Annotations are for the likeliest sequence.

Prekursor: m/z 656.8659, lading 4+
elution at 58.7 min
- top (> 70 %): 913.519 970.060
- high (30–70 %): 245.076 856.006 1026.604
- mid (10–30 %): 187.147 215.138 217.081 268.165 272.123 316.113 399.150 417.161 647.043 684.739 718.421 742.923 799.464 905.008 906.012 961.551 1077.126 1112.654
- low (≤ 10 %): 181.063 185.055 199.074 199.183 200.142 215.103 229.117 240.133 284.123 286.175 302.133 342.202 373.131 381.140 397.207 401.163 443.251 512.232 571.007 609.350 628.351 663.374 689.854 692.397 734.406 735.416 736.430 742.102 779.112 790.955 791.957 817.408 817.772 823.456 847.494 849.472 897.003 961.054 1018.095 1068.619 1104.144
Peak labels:
y10 2+: 628.351
y11 2+ +K: 692.397
y12 2+ +T: 742.923
y13 2+ +L: 799.464
y14 2+ +I: 856.006
y14 3+: 571.007
y15 2+ +D: 913.519
y15 3+: 609.350
y16 2+ +I: 970.060
y16 3+: 647.043
y17 2+ +I: 1026.604
y17 3+: 684.739
y18 2+ +T: 1077.126
y18 3+: 718.421
y19 2+ +A: 1112.654
y19 3+: 742.102
y21 3+ +DE: 823.456
b3 +GVD: 272.123
b4 +E: 401.163
y12-NH3 2+: 734.406
y13-NH3 2+: 790.955
y14-NH3 2+: 847.494
y15-NH3 2+: 905.008
y16-H2O 2+: 961.054
y16-NH3 2+: 961.551
y17-NH3 2+: 1018.095
y18-NH3 2+: 1068.619
internal-VD: 215.103
internal-TI: 215.138
internal-DE-CO: 217.081
internal-ID: 229.117
internal-DE: 245.076
internal-ATI-H2O: 268.165
internal-EAT-H2O: 284.123
internal-ATI: 286.175
internal-EAT: 302.133
internal-DEA: 316.113
internal-IID: 342.202
internal-DEAT: 417.161
internal-TIID: 443.251
Suggested sequence: GVDEATIIDILTKRNNAQRQQIK
Confidence: near certain, 99%
Could also be: none
Molecular formula: C111H194N36O37
Calculated monoisotopic mass: 2623.4406 Da
Error: -2.3 ppm
Backbone bonds with an ion: 12 of 22
Precursor neutral mass: 2623.434 Da

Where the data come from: The analysed material came from Homo sapiens. Sample details: clinical group: rheumatoid arthritis; material: CD14+ monocytes; method: LC-MS/MS Q Exactive. The peptides come from proteins digested with trypsin. Precursor fragmentation: HCD.